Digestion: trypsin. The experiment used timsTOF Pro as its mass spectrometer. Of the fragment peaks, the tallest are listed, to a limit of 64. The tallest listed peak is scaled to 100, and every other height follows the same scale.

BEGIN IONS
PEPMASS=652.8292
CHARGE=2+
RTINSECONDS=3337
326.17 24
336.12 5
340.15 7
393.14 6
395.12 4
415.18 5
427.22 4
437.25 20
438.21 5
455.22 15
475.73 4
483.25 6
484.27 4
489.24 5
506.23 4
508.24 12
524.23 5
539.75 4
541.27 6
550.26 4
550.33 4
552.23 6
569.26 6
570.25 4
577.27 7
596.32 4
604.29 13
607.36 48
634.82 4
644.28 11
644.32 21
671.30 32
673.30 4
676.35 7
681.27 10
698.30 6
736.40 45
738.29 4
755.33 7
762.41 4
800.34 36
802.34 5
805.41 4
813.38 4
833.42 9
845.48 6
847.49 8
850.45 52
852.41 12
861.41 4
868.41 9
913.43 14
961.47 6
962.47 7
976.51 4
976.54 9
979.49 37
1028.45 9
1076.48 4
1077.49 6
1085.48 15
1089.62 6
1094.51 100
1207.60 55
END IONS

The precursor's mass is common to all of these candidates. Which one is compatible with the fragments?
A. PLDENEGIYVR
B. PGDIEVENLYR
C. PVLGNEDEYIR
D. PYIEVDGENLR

A (PLDENEGIYVR). Matching the b and y ions to the spectrum gives 14 for A, 1 for B, 1 for C and 1 for D.

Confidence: almost certain, 99%
Identified fragments:
m/z 437.25: y(3)
m/z 550.33: y(4)
m/z 607.36: y(5)
m/z 736.40: y(6)
m/z 850.45: y(7)
m/z 979.49: y(8)
m/z 1094.51: y(9)
m/z 1207.60: y(10)
m/z 326.17: b(3)
m/z 455.22: b(4)
m/z 569.26: b(5)
m/z 698.30: b(6)
m/z 755.33: b(7)
m/z 868.41: b(8)
m/z 833.42: y(7)-NH3
m/z 961.47: y(8)-H2O
m/z 962.47: y(8)-NH3
m/z 1077.49: y(9)-NH3
m/z 552.23: b(5)-NH3
m/z 681.27: b(6)-NH3
m/z 738.29: b(7)-NH3
m/z 427.22: a(4)
m/z 644.32: prec-NH3²⁺